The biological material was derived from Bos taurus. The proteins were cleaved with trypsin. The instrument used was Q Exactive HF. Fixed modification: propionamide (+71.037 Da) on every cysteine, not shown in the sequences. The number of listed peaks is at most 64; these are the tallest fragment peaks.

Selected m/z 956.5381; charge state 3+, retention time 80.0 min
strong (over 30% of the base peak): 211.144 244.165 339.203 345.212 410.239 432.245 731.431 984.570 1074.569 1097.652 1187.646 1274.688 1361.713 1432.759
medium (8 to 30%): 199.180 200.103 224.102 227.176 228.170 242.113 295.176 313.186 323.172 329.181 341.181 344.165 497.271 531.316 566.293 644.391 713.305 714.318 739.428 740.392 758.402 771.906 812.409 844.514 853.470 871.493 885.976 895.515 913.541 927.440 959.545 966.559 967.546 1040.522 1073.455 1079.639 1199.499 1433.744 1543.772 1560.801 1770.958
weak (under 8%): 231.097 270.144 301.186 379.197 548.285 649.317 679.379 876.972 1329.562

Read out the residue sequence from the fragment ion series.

With a charge of 3+, the precursor at m/z 956.5381 amounts to 2866.592 Da as a neutral molecule.

y fragments, read from the C-terminus, starting with one water and one proton (19.018):
y2 244.165: +225.147 = a gap that may be K + P (this step gives no order)
y3 345.212: +101.047 = T
y4 432.245: +87.033 = S
y5 531.316: +99.071 = V
y6 644.391: +113.075 = L/I
y7 731.431: +87.040 = S
y8 844.514: +113.083 = L/I
y9 959.545: +115.031 = D
y10 1074.569: +115.024 = D
y11 1187.646: +113.077 = L/I
y12 1274.688: +87.042 = S
y13 1361.713: +87.025 = S
y14 1432.759: +71.046 = A
y15 1560.801: +128.042 = Q
Subtract the last y ion from the whole peptide (MH+): 1306.80 = a gap of unknown composition

The b ladder begins at 1.007 (a proton) and is read from the N-terminus:
b2 227.176: +226.169 = possibly L/I + L/I
b(n) 913.541: +686.365 = a gap of unknown composition
b(n) 984.570: +71.029 = A
b(n) 1097.652: +113.082 = L/I

From b 1097.652, y 1560.801 and the neutral mass: 210.15 = a gap that may be L/I + P (this step gives no order)

Result: <gap 226.169><gap 686.365>AL<gap 210.15>QASSLDDLSLVST<gap 225.147>, incomplete where a mass is shown. L stands for leucine or isoleucine, which have the same mass.

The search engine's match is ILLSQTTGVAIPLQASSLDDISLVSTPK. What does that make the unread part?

226.169 = IL (calculated 226.168)
686.365 = LSQTTGV (calculated 686.360)
210.15 = PL (calculated 210.137)
225.147 = PK (calculated 225.148)
Whole peptide: calculated 2866.590 Da, measured 2866.592.

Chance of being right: 99%
Labelled peaks: a(2) at 199.18; QA internal at 200.10; IP internal at 211.14; b(2) at 227.18; y(2) at 244.17; LQA internal at 313.19; LSQ internal at 329.18; PLQ internal at 339.20; y(3) at 345.21; PLQA internal at 410.24; y(4) at 432.25; PLQAS internal at 497.27; y(5) at 531.32; y(6) at 644.39; y(7) at 731.43; b(7)-H2O at 739.43; y(15)-H2O++ at 771.91; y(8) at 844.51; y(17)-H2O++ at 876.97; y(17)++ at 885.98; b(9)-H2O at 895.52; b(9) at 913.54; y(9) at 959.55; b(10)-H2O at 966.56; b(10)-NH3 at 967.55; b(10) at 984.57; y(10) at 1074.57; b(11)-H2O at 1079.64; b(11) at 1097.65; y(11) at 1187.65; y(12) at 1274.69; y(13) at 1361.71; y(14) at 1432.76; y(15)-NH3 at 1543.77; y(15) at 1560.80; y(17) at 1770.96